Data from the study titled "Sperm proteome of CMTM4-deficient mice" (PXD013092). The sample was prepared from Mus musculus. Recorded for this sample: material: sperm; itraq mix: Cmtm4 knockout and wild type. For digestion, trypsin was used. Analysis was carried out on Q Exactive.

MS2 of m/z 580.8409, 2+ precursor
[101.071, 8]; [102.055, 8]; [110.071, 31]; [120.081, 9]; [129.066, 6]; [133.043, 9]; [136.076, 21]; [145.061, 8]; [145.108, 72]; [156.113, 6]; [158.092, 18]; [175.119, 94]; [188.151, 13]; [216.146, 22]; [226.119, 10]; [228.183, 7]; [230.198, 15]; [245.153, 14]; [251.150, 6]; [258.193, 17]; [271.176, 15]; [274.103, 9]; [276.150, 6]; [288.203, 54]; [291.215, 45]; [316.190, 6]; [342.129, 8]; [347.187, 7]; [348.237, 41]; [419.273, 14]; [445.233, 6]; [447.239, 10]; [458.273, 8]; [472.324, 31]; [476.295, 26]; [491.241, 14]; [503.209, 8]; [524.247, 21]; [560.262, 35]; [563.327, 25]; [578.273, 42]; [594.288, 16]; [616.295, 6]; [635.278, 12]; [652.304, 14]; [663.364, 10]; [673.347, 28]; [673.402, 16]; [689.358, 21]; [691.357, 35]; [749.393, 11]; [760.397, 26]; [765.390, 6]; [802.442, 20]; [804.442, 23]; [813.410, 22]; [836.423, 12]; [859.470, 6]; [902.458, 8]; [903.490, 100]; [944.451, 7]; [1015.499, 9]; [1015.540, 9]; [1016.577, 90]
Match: [iTRAQ4plex]-LTENLSALR - fairly confident, 95%
Modifications: an iTRAQ 4-plex tag on the N-terminus
Elemental formula: C47[13C]3H89N14[15N]O16
Monoisotopic mass: 1159.6683 Da
Share of listed intensity explained: 32%
Bonds covered: 5 of 8
Species: Mus musculus
Precursor neutral mass: 1159.667 Da
Order not fixed by the main ion series: T2-E3, N4-S6
Marked peaks: 903.490 [y8], 175.119 [y1], 145.108 [whole tag], 288.203 [y2], 802.442 [b6], 158.092 [y1-NH3], 258.193 [b1], 673.402 [y6], 271.176 [y2-NH3], 230.198 [a1], 102.055 [imm. E]